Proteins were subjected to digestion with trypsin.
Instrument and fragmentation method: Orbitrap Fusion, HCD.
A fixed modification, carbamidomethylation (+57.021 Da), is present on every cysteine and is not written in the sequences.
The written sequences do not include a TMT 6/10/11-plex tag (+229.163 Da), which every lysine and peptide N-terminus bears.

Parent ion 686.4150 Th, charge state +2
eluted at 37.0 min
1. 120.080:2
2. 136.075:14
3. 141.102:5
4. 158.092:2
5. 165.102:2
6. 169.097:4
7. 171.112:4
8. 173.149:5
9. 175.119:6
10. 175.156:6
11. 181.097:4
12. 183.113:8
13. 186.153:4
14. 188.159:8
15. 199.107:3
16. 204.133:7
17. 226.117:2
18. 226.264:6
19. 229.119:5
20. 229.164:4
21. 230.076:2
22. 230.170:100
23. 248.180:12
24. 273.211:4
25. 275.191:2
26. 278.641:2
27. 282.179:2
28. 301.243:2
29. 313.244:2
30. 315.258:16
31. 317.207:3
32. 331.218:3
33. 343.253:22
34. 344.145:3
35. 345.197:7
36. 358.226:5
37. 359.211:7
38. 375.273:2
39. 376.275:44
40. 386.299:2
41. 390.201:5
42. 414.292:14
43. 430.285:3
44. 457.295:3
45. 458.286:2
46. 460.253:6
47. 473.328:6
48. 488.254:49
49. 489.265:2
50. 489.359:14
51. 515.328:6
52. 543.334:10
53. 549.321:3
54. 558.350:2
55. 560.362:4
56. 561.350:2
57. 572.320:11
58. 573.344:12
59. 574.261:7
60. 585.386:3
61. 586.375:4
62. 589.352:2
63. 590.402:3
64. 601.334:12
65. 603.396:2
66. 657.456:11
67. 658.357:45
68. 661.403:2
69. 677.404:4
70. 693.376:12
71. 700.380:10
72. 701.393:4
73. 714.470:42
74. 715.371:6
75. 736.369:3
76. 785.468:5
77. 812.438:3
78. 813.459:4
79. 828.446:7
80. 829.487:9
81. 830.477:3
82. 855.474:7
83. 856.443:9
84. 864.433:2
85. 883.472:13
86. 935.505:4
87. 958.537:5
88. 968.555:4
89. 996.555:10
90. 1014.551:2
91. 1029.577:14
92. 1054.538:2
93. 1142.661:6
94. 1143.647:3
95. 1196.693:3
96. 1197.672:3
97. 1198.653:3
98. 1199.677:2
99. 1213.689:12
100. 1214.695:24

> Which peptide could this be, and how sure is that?
- LAEDGPAIK | confident, 99%

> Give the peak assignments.
376.275: y1 +K | 489.359: y2 +I | 657.456: y4 +PA | 714.470: y5 +G | 958.537: y7 +ED | 1029.577: y8 +A | 343.253: b1 +L | 414.292: b2 +A | 543.334: b3 +E | 658.357: b4 +D | 812.438: b6 +GP | 883.472: b7 +A | 996.555: b8 +I | 315.258: a1 | 386.299: a2 | 855.474: a7 | 968.555: a8 | 677.404: precursor-H2O++ | 226.117: int GPA | 282.179: int PAI | 230.170: cleaved tag

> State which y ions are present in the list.
y1, y2, y4, y5, y7 and y8.

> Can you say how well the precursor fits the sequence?
The theoretical m/z is 686.4160, which gives an error of -1.5 ppm.

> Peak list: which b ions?
b1, b2, b3, b4, b6, b7 and b8.